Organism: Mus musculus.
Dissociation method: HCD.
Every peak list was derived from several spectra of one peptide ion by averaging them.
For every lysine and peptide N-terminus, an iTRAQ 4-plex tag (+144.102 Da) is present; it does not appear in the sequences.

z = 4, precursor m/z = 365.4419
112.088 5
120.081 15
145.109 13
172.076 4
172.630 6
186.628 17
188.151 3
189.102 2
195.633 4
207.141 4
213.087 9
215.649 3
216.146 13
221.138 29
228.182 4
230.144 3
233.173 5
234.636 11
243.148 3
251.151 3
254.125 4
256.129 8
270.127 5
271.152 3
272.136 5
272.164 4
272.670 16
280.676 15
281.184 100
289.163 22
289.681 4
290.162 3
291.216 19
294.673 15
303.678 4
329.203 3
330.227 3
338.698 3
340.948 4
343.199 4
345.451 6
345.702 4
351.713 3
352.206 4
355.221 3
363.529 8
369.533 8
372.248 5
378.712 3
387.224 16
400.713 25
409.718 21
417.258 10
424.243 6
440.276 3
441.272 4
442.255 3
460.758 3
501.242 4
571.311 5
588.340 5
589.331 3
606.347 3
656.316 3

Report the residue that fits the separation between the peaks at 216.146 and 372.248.
Difference 156.102, in line with arginine (R) (residue mass 156.101).

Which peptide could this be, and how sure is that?
ARS[+79.9663]FPDNRK
Probability: 0.99
Runners-up: nothing close

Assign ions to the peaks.
281.18 y3++, 221.14 b3-H3PO4++, 400.71 b6-H3PO4++, 291.22 y1, 186.63 b2++, 387.22 y5++, 272.67 y3-NH3++, 294.67 b4-H3PO4++, 120.08 imm F, 145.11 intact tag, 216.15 b1, 213.09 internal-PD, 270.13 b3++, 588.34 b4-H3PO4, 112.09 imm R-NH3, 372.25 b2, 441.27 b3-H3PO4, 340.95 parent-H3PO4++++, 343.20 b5-H3PO4++, 355.22 b2-NH3, 378.71 y5-NH3++, 188.15 a1, 271.15 internal-NR, 338.70 y4++, 460.76 y6++, 215.65 y2-NH3++

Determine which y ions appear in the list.
y1, y3, y4, y5 and y6.